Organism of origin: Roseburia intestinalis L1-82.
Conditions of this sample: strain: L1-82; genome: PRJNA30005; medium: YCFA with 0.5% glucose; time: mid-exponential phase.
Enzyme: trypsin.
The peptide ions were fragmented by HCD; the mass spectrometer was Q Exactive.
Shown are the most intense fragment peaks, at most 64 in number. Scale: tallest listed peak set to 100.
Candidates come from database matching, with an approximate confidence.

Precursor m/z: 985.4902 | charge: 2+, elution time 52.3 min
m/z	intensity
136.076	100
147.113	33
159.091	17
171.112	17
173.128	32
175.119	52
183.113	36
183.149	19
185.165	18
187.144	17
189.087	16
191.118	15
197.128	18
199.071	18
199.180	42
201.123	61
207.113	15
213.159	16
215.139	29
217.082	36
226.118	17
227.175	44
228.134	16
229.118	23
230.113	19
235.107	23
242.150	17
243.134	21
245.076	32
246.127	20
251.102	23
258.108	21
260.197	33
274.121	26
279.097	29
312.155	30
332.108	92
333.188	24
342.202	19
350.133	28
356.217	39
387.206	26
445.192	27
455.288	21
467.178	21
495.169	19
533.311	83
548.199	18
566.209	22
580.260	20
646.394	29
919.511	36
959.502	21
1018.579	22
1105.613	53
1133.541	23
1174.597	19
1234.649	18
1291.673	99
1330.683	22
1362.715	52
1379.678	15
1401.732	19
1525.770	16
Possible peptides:
* ISEDYAGESVC[Carbamidomethyl]LIC[Carbamidomethyl]ILK - 0.99
PTMs: carbamidomethylation on C11 and carbamidomethylation on C14 | Elemental formula: C85H140N20O29S2 | Theoretical neutral mass: 1968.9537 Da | Precursor error: +6.2 ppm | Intensity explained: 50% | Backbone bonds with an ion: 12 of 16 | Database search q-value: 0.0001 | Protein's organism: Roseburia intestinalis | Residues the ladder does not order: I1-S2, E3-D4, C11-L12, C14-I15
Identified fragments: y1 at 147.113 | y2 at 260.197 | y4 at 533.311 | y5 at 646.394 | y7 at 919.511 | y8 at 1018.579 | y9 at 1105.613 | y10 at 1234.649 | y11 at 1291.673 | y12 at 1362.715 | y13 at 1525.770 | b2 at 201.123 | b4 at 445.192 | b2-18 at 183.113 | b3-18 at 312.155 | a2 at 173.128 | int. AGE at 258.108 | int. SED at 332.108 | int. DYA at 350.133 | int. C[Carbamidomethyl]LI at 387.206 | int. SEDY at 495.169 | Imm-Y at 136.076